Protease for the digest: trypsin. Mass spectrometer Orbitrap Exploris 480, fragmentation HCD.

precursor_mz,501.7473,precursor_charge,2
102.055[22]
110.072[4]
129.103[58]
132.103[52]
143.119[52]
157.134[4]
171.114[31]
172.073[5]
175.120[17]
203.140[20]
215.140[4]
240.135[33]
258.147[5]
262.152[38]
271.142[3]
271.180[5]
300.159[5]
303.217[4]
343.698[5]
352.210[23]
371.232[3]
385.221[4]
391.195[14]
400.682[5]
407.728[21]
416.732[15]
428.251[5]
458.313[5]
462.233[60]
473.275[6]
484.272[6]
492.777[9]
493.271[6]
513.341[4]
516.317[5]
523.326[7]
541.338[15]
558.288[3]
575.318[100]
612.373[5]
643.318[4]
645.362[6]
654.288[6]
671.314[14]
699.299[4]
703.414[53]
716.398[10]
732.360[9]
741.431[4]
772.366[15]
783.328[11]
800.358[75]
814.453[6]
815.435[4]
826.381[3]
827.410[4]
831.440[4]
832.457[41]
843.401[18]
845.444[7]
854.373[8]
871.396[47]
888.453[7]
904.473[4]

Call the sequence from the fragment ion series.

The precursor at m/z 501.7473 with charge 2+ has a neutral mass of 1001.480 Da.

With water plus a proton (19.018) as the starting point, the y ladder from the C-terminus reads:
y1 132.103: +113.085 = L/I
y2 203.140: +71.037 = A
y ion 732.360: +529.220 = an unread stretch
y ion 888.453: +156.093 = perhaps R, or G + V (order unknown)
Intact peptide (MH+) less the final y ion: 114.03 = N

b ions in order from the N-terminus, measured from a proton (1.007):
b2 172.073: +171.066 = perhaps G + N (order unknown)
b3 271.142: +99.069 = V
b ion 671.314: +400.172 = an unread stretch
b ion 800.358: +129.044 = E
b ion 871.396: +71.038 = A
Gap from the last b ion to MH+ - H2O: 113.08 = L/I

Across the two ladders, b 172.073 to the complement of y 888.453: 57.03 = G

These singly charged ions give only part of the sequence: NGV<400.172>EAL. Mass does not tell L from I, so L stands for either.

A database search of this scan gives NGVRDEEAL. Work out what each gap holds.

The gap of 400.172 is RDE, calculated 400.171.
Calculated mass 1001.478 Da; observed 1001.480 Da.

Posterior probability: 0.99
Explained peaks: 102.055 is imm E | 132.103 is y1 | 172.073 is b2 | 203.140 is y2 | 271.142 is b3 | 400.682 is b7^2 | 643.318 is a6 | 654.288 is b6-NH3 | 671.314 is b6 | 732.360 is y6 | 772.366 is a7 | 783.328 is b7-NH3 | 800.358 is b7 | 843.401 is a8 | 854.373 is b8-NH3 | 871.396 is b8 | 888.453 is y8
Apparently also in the isolation window: GLEKLAESR [z=2] - 171.114 is b2 | 175.120 is y1 | 262.152 is y2 | 300.159 is b3 | 391.195 is y3 | 428.251 is b4 | 462.233 is y4 | 541.338 is b5 | 575.318 is y5 | 612.373 is b6 | 703.414 is y6 | 832.457 is y7